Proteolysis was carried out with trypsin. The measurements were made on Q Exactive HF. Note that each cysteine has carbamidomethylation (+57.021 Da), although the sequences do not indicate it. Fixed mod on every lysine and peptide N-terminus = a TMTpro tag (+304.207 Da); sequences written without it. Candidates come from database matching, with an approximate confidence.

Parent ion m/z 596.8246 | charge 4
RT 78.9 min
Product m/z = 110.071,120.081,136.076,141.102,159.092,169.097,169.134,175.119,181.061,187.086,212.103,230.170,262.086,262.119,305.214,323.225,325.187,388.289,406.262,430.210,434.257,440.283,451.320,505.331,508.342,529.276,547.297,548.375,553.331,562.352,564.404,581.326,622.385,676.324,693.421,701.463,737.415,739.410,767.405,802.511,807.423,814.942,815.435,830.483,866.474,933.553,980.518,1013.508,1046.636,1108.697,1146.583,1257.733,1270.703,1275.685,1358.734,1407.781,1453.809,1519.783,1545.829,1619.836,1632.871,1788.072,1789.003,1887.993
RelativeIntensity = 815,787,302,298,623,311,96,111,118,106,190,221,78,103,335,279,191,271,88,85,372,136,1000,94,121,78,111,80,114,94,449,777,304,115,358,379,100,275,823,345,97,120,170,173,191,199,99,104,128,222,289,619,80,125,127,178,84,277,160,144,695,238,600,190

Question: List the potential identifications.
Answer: {"EFWVNM(ox)PNLMTHLK": "confident, 99%"}

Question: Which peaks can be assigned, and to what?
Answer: H immonium (110.07) | F immonium (120.08) | W immonium (159.09) | int PN (212.10) | int NM(ox) (262.09) | tag ion (305.21) | int PNL (325.19) | a1 (406.26) | b1 (434.26) | y1 (451.32) | a2 (553.33) | y2 (564.40) | b2 (581.33) | y3 (701.46) | a3 (739.41) | b3 (767.41) | y4 (802.51) | b4 (866.47) | y5 (933.55) | b5 (980.52) | y6 (1046.64) | y8 (1257.73)

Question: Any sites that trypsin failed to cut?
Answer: No, none.

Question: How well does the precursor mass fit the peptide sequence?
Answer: Calc. m/z 596.8242, error +0.6 ppm.

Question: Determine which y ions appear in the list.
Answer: y1, y2, y3, y4, y5, y6 and y8.

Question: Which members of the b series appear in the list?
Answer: b1, b2, b3, b4 and b5.